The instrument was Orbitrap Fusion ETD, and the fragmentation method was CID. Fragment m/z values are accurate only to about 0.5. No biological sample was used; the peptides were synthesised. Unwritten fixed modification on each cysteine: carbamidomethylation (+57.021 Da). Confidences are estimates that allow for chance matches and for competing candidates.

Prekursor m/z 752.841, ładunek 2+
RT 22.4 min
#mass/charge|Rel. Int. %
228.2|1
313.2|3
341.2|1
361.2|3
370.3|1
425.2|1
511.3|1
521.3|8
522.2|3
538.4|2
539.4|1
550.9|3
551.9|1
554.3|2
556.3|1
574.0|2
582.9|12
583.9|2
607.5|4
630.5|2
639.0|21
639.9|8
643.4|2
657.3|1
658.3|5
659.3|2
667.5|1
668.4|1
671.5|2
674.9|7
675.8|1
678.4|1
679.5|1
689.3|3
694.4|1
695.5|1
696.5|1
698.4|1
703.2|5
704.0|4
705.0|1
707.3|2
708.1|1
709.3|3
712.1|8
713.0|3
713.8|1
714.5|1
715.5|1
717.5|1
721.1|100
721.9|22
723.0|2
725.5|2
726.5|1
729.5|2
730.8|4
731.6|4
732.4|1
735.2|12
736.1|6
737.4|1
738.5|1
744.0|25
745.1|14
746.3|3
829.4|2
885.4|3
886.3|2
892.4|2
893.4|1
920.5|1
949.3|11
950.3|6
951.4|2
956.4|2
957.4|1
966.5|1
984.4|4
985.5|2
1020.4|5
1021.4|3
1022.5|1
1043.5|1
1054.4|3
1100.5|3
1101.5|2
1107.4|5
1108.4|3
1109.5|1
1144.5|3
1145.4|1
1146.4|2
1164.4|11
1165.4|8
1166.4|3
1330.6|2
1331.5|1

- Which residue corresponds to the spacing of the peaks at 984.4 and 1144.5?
  Gap: 160.1 | Match: cysteine (C) with carbamidomethylation | Residue mass: 160.0

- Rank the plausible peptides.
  {"VGAIGSAGM[+15.9949]SHCWR": "high"}

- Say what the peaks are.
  {"313.2": "a4", "361.2": "y2", "521.3": "y3", "522.2": "y3 13C", "538.4": "b7-H2O", "554.3": "y9++", "582.9": "y10++", "658.3": "y4", "659.3": "y4 13C", "674.9": "y12++", "744.0": "precursor-H2O++", "892.4": "y6", "893.4": "y6 13C", "949.3": "y7", "950.3": "y7 13C", "984.4": "b11", "985.5": "b11 13C", "1020.4": "y8", "1021.4": "y8 13C", "1107.4": "y9", "1108.4": "y9 13C", "1144.5": "b12", "1145.4": "b12 13C", "1164.4": "y10", "1165.4": "y10 13C"}

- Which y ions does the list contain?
  y2, y3, y4, y6, y7, y8, y9, y10 and y12.